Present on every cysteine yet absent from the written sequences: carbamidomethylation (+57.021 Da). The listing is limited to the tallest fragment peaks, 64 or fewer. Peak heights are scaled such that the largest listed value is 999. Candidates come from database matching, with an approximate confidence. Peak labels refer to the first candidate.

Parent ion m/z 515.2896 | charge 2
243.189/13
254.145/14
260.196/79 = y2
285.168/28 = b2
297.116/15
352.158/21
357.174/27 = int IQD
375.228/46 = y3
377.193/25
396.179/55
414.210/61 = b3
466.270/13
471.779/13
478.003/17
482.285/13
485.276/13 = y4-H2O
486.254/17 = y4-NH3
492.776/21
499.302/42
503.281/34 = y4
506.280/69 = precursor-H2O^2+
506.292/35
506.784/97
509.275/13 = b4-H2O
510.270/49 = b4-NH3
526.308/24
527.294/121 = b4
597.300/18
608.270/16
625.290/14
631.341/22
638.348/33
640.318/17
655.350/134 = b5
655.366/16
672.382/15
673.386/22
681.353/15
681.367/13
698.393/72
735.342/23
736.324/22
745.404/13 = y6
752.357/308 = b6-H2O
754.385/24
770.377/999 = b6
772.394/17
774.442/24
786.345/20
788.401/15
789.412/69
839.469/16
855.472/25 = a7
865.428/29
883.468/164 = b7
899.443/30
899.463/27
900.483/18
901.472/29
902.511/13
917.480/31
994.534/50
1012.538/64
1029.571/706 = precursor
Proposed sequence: QREIQDLK
Probability: 99%
Runners-up: n/a
PTMs: none; Elemental formula: C43H76N14O15; Monoisotopic mass: 1028.5615 Da; Error: +3.1 ppm; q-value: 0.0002; Measured neutral mass: 1028.565 Da; Order taken from the database: Q1-R2

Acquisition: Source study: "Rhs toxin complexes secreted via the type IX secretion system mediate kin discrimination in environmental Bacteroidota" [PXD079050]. This sample is of Chryseobacterium nematophagum origin. Sample conditions: material: culture supernatant (secreted proteins); genotype: wild type; time: overnight culture; extract: TCA precipitation. The protease here was trypsin. Spectra from timsTOF HT.